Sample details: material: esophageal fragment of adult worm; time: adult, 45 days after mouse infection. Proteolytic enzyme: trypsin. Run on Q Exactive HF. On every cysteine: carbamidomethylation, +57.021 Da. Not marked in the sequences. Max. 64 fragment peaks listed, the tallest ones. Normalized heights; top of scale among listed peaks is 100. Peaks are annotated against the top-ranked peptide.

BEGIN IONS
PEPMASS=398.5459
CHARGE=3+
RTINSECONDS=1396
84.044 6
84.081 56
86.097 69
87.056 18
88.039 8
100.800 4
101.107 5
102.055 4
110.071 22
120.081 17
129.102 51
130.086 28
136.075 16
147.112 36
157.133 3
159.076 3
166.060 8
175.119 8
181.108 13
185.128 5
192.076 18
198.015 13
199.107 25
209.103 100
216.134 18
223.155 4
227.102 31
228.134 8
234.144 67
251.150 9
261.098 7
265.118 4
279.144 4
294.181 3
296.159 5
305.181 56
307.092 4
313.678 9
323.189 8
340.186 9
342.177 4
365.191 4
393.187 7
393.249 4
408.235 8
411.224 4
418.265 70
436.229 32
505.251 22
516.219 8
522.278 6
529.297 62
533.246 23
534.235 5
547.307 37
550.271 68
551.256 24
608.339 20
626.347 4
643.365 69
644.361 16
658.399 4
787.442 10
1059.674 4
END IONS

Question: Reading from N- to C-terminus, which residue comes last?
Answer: Lysine, i.e. K.

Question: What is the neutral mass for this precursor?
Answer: The value is 1192.616 Da, the product of (m/z − 1.00728) and 3.

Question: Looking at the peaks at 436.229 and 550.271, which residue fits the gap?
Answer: Difference 114.042, in line with asparagine (N) (residue mass 114.043).

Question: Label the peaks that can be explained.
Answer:
b2	209.103
y4	418.265
imm. L/I	86.097
b5	550.271
y2	234.144
y5-H2O	529.297
imm. K-NH3	84.081
y3	305.181
y1-H2O	129.102
y5	547.307
y1	147.112
b4	436.229
internal PE	227.102
y1-NH3	130.086
internal PE-CO	199.107
b5-NH3	533.246
imm. H	110.071
y2-H2O	216.134
imm. N	87.056
y6	644.361
a2	181.108
y6-H2O(2+)	313.678
internal PEI	340.186
internal HL	251.150
internal LN	228.134
a4	408.235
imm. E-H2O	84.044
a5	522.278
imm. K	101.107
internal IA	185.128
internal HLN	365.191
y6-H2O	626.347
imm. E	102.055
internal HL-CO	223.155
internal PEIA	411.224
internal LNN	342.177
internal AS	159.076
internal IA-CO	157.133

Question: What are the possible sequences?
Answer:
1. AHLNNPEIASK (confidence 99%)

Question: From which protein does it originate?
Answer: Stress-induced-phosphoprotein 1 (G4VPU9), residues 296 to 306.